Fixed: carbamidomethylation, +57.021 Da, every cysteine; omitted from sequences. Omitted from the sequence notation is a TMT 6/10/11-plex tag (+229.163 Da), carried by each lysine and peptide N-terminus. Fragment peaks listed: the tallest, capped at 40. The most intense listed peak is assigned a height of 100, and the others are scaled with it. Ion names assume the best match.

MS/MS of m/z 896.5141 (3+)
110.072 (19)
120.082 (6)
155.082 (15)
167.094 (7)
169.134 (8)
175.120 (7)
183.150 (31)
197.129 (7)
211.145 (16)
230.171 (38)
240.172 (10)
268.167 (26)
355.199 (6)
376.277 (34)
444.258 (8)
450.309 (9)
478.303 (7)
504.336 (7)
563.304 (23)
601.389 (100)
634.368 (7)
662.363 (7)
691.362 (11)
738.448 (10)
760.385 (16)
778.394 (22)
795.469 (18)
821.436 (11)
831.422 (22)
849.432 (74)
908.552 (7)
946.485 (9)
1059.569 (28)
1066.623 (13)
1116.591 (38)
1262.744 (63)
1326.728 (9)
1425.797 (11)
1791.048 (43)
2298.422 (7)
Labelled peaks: 376.277 y1, 504.336 y2, 601.389 y3, 738.448 y4, 795.469 y5, 908.552 y6, 1066.623 y8, 1262.744 y10, 563.304 b3, 691.362 b4, 778.394 b5, 849.432 b6, 946.485 b7, 1059.569 b8, 1116.591 b9, 1326.728 b11, 1425.797 b12, 760.385 b5-H2O, 831.422 b6-H2O, 821.436 a6, 155.082 int(GP), 169.134 int(VP-CO), 183.150 int(PI-CO), 197.129 int(VP), 211.145 int(PI), 268.167 int(PIG), 355.199 int(PVSA), 478.303 int(PIGPI), 110.072 imm H, 120.082 imm F, 230.171 cleaved tag
Match: AFDQSAPIGPIVPVSAIGHPQK, near certain
Modified residues: only the fixed ones
Error: -0.3 ppm
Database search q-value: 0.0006
Source protein: FAA hydrolase family protein (H16_A0361, Q0KEQ9)
Species: Cupriavidus necator
Neutral mass: 2686.520 Da
Stretches of unproven order: A1-D3, P10-I11, P13-V14, S15-A16

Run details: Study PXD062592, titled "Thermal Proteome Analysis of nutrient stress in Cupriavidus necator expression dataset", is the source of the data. Derived from Cupriavidus necator H16. The sample: strain: H16; material: cells. Digested with trypsin. The measurements were made on Q Exactive. Peaks come from MaxQuant's processed lists, in which most multiply charged fragments are given as 1+.